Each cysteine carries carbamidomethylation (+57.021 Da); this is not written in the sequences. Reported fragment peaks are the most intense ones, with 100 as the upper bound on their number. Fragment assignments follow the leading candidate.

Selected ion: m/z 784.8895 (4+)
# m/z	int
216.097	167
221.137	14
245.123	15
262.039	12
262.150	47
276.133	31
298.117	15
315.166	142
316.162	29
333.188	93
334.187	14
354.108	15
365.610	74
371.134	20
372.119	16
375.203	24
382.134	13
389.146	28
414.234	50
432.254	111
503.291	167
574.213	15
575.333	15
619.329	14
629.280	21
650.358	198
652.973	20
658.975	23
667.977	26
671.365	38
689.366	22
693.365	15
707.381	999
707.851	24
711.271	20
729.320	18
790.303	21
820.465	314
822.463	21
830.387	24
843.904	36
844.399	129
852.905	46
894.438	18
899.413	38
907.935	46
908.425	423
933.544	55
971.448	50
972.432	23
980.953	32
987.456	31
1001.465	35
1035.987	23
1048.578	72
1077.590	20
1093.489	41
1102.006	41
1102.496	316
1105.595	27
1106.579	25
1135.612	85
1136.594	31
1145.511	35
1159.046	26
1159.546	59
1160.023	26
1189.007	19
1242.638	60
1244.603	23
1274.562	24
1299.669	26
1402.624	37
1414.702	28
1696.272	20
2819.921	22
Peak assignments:
m/z 262.150: y2
m/z 333.188: y3
m/z 432.254: y4
m/z 503.291: y5
m/z 650.358: y6
m/z 707.381: y7
m/z 820.465: y8
m/z 933.544: y9
m/z 1048.578: y10
m/z 1135.612: y11
m/z 216.097: b2
m/z 315.166: b3
m/z 414.234: b4
m/z 671.365: b6
m/z 1105.595: b10
m/z 1242.638: b11
m/z 1299.669: b12
m/z 1414.702: b13
m/z 707.851: b13^2
m/z 844.399: b16^2
m/z 908.425: b17^2
m/z 1001.465: b18^2
m/z 667.977: b18^3
m/z 1102.496: b20^2
m/z 1159.046: b21^2
m/z 245.123: y2-NH3
m/z 316.162: y3-NH3
m/z 689.366: y7-H2O
m/z 852.905: y16-H2O^2
m/z 899.413: b17-H2O^2
m/z 1035.987: b19-H2O^2
m/z 1093.489: b20-H2O^2
m/z 1077.590: a10
m/z 276.133: GFA internal
m/z 371.134: WSD-H2O internal
m/z 375.203: GFAV internal
m/z 389.146: WSD internal
m/z 1159.546: b21^2 13C
Top candidate: SQVVKEGYTIHGN[+0.9840]TGDQWSDLLGFAVASR
Chance of being right: 98%
Elemental formula: C138H210N38O46; Monoisotopic mass: 3135.5261 Da; Bonds covered: 20 of 28; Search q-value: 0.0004; Measured neutral mass: 3135.529 Da; Stretches of unproven order: S1-Q2, K5-E6, G7-I10, T14-D16, S28-R29

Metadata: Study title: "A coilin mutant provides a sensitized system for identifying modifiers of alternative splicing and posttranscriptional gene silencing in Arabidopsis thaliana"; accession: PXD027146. The material is from Arabidopsis thaliana. Experimental condition: strain: Col-0; material: seedlings; time: 2 weeks old. The peptides result from digestion with trypsin. Instrument: Q Exactive (fragmentation by HCD).